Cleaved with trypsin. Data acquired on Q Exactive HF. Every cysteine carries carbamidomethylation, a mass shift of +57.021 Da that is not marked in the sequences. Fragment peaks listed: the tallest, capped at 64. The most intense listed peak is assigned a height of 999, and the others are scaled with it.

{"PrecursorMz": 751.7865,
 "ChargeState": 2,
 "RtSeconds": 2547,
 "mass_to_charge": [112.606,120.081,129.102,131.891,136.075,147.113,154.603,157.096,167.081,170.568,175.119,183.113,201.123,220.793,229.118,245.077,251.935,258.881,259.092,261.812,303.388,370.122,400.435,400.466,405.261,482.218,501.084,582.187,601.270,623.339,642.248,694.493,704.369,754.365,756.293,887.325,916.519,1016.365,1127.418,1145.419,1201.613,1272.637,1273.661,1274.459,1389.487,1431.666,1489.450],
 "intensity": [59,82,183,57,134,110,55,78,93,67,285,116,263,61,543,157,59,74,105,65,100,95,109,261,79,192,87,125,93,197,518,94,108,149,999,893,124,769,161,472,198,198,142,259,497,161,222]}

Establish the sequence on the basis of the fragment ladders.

The precursor appears at m/z 751.7865 with charge 2+; its neutral mass is 1501.558 Da.

y series, reading in from the C-terminus, initial value water plus a proton (19.018):
y1 175.119: +156.101 = R
y3 482.218: +307.099 = a gap consistent with C(+57.02) + F
y4 642.248: +160.030 = C(+57.02)
y5 756.293: +114.045 = N
y6 887.325: +131.032 = M
y7 1016.365: +129.040 = E
y8 1145.419: +129.054 = E
y9 1274.459: +129.040 = E
y10 1389.487: +115.028 = D
What is left from the last y ion to MH+: 113.08 = L/I

These singly charged ions give only part of the sequence: LDEEEMNC[307.099]R. L = Leu or Ile.

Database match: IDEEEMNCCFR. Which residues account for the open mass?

307.099: C(cam)F, 307.099 by calculation
Calculated mass 1501.564 Da; observed 1501.558 Da.

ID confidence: very high
Assignments: {"y1 +R": 175.119, "y3 +CF": 482.218, "y4 +C": 642.248, "y5 +N": 756.293, "y6 +M": 887.325, "y7 +E": 1016.365, "y8 +E": 1145.419, "y9 +E": 1274.459, "y10 +D": 1389.487, "b2 +ID": 229.118, "a2": 201.123, "int(DE)": 245.077, "int(EE)": 259.092, "imm F": 120.081}